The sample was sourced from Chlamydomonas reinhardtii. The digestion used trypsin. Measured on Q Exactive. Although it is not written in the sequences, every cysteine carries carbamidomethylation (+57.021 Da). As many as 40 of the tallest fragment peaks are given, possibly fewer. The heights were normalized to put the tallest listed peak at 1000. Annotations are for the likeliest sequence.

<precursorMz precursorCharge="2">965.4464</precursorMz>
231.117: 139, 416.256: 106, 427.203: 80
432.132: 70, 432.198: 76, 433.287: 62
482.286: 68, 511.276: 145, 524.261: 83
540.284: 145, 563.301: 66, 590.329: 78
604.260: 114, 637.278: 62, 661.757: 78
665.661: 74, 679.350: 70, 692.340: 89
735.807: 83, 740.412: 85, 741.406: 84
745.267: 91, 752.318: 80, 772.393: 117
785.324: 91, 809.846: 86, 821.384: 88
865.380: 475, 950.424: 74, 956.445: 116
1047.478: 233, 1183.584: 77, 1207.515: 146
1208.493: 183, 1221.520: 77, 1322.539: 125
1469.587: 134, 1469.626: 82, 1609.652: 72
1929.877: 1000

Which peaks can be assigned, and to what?
1929.877 [prec] | 865.380 [y(13)++] | 1047.478 [y(8)] | 1207.515 [y(9)] | 1469.587 [y(11)] | 1322.539 [y(10)] | 956.445 [prec-H2O++] | 604.260 [y(9)++] | 745.267 [int PEEEME] | 692.340 [y(5)] | 821.384 [y(6)] | 590.329 [b(5)-H2O] | 950.424 [y(7)] | 1609.652 [b(13)-H2O] | 563.301 [y(4)]

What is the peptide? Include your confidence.
TVLFFDCPEEEMEKR
Posterior probability: 99%

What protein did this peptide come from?
adenylate kinase (CHLRE_01g029750v5, A0A2K3E6L7), residues 165 to 179; number of other genes with the same peptide: 1.